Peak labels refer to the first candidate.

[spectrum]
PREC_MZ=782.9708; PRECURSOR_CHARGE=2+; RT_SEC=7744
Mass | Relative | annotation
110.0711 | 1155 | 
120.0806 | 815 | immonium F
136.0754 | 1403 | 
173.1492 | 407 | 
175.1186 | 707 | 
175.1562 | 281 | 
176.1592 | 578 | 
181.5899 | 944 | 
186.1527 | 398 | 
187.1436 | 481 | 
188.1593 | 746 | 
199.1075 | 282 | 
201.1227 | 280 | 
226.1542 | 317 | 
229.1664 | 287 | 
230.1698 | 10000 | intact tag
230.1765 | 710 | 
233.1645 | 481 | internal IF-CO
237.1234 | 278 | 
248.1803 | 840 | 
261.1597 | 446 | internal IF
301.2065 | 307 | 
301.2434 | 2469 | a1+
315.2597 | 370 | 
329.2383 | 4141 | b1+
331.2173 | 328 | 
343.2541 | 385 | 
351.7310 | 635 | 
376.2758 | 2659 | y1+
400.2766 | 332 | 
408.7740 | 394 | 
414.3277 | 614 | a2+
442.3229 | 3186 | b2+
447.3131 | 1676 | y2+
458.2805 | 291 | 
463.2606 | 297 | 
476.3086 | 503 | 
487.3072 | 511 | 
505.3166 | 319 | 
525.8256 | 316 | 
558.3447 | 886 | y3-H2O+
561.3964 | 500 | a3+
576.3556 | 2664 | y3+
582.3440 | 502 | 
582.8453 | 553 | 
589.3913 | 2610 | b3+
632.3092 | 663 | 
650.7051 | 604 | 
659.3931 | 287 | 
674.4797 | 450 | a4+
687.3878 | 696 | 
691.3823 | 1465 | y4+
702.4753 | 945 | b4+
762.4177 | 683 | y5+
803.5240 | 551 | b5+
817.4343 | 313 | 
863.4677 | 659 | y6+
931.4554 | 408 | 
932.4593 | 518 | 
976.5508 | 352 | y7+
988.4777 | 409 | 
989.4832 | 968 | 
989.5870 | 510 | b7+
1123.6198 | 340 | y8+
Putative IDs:
  [TMT6plex]-VIFITAN[Deamidated]EAK[TMT6plex] [secure, 99%]
Modifications: a TMT 6/10/11-plex tag on the N-terminus, deamidation on N7 and a TMT 6/10/11-plex tag on K10; Elemental formula: C67[13C]8H123N13[15N]2O20; Error: -0.5 ppm; Share of listed intensity explained: 65%; Backbone bonds with an ion: 9 of 9; Precursor neutral mass: 1563.927 Da; Order taken from the database: none

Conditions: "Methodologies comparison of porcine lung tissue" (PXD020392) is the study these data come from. Taxonomy: Sus scrofa domesticus. Experimental condition: material: lung tissue; tmt mix: control and hydrogen sulfide inhalation lung samples; fraction: fraction 4. Digestion of the proteins employed trypsin. The fragmentation method was HCD, and the measurements were made on Orbitrap Fusion Lumos.